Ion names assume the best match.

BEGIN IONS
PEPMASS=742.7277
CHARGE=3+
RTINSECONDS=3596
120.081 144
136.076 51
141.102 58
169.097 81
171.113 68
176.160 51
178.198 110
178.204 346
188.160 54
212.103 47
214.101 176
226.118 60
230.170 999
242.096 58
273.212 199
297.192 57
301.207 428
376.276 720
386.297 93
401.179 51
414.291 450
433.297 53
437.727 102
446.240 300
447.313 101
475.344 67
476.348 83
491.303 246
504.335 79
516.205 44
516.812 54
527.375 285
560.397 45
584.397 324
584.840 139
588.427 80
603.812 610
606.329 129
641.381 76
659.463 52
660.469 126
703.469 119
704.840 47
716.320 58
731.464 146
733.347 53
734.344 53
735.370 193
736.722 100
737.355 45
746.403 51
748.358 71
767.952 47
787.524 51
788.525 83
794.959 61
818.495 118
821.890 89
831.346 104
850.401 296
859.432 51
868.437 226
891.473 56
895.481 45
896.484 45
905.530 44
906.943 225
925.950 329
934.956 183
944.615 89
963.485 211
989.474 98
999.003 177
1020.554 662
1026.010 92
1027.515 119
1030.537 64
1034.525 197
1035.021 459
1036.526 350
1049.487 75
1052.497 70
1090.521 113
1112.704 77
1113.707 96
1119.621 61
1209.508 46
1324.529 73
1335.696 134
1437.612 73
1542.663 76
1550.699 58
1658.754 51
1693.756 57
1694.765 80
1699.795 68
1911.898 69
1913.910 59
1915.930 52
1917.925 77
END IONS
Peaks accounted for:
m/z 376.276: y1
m/z 491.303: y2
m/z 606.329: y3
m/z 735.370: y4
m/z 891.473: y5
m/z 446.240: y5 2+
m/z 603.812: y8 2+
m/z 704.840: y10 2+
m/z 748.358: y11 2+
m/z 821.890: y12 2+
m/z 1699.795: y13
m/z 850.401: y13 2+
m/z 906.943: y14 2+
m/z 963.485: y15 2+
m/z 301.207: b1
m/z 414.291: b2
m/z 527.375: b3
m/z 584.397: b4
m/z 731.464: b5
m/z 818.495: b6
m/z 905.530: b7
m/z 1020.554: b8
m/z 1119.621: b9
m/z 1335.696: b11
m/z 746.403: b12 2+
m/z 868.437: b14 2+
m/z 925.950: b15 2+
m/z 437.727: y5-NH3 2+
m/z 989.474: y6-NH3
m/z 1090.521: y7-NH3
m/z 859.432: b14-H2O 2+
m/z 273.212: a1
m/z 386.297: a2
m/z 703.469: a5
m/z 736.722: precursor-H2O 3+
m/z 171.113: LG internal
m/z 401.179: DRE internal
m/z 516.205: DRED internal
m/z 120.081: imm F
m/z 230.170: tag ion
Plausible peptides:
#1 (+229.16)-ALLGFSSDVTDREDDK(+229.16) - confident, 99%
Modifications: a TMT 6/10/11-plex tag on the N-terminus and a TMT 6/10/11-plex tag on K16
Mass error: +1.4 ppm
Intensity explained: 61%
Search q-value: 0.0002
From protein: Striatin (Strn, O55106)
Residues: 185-200
Stretches of unproven order: T10-D11

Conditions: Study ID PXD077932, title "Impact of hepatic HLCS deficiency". The sample comes from Mus musculus. Recorded for this sample: run type: fraction series; material: liver; genotype: Hlcs floxed; time: 24 h fasted; tmt mix: eGFP-injected control and iCre-injected Hlcs liver knockout; fraction: 6. Protease for the digest: trypsin. Instrument: Orbitrap Fusion Lumos; fragmentation: HCD.